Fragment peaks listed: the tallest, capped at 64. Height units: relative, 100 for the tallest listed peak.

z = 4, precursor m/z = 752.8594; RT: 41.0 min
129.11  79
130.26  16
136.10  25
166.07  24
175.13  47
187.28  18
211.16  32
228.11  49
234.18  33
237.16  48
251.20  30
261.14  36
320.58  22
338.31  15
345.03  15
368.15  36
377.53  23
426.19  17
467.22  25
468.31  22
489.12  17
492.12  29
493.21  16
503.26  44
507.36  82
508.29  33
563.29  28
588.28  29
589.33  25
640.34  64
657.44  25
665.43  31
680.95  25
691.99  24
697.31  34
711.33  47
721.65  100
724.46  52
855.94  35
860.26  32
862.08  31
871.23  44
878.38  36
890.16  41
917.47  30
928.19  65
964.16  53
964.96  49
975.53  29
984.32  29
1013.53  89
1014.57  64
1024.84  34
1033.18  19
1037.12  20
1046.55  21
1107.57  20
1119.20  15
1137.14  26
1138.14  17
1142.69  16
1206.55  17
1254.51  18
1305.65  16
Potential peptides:
  VQNGSLHPKDGLNDDEFEPYLHAQER 99%
Monoisotopic mass: 3007.4060 Da
Mass error: +0.8 ppm
Bonds covered: 12 of 25
Observed mass: 3007.408 Da
Order taken from the database: V1-Q2, N3-G4, S5-H7, P8-K9, D10-L12, D14-E16, P19-L21, A23-E25
Assignments:
| m/z | ion |
|---|---|
| 175.13 | y1 |
| 503.26 | y4 |
| 640.34 | y5 |
| 320.58 | y5²⁺ |
| 1013.53 | y8 |
| 507.36 | y8²⁺ |
| 1142.69 | y9 |
| 588.28 | y14³⁺ |
| 1024.84 | y17²⁺ |
| 1137.14 | y19²⁺ |
| 1305.65 | y22²⁺ |
| 228.11 | b2 |
| 680.95 | b13²⁺ |
| 860.26 | b16²⁺ |
| 211.16 | b2-NH3 |
| 136.10 | imm Y |
| 1014.57 | y8 13C |

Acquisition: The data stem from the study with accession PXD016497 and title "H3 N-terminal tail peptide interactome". The specimen is from Xenopus laevis. Sample conditions: material: egg extract; extract: biotinylated H3.3 N-terminal tail peptide pull-down, streptavidin beads. Enzyme: trypsin. The fragmentation method was HCD, and the measurements were made on Orbitrap Fusion. MS2 resolution: low (0.5 m/z tolerance).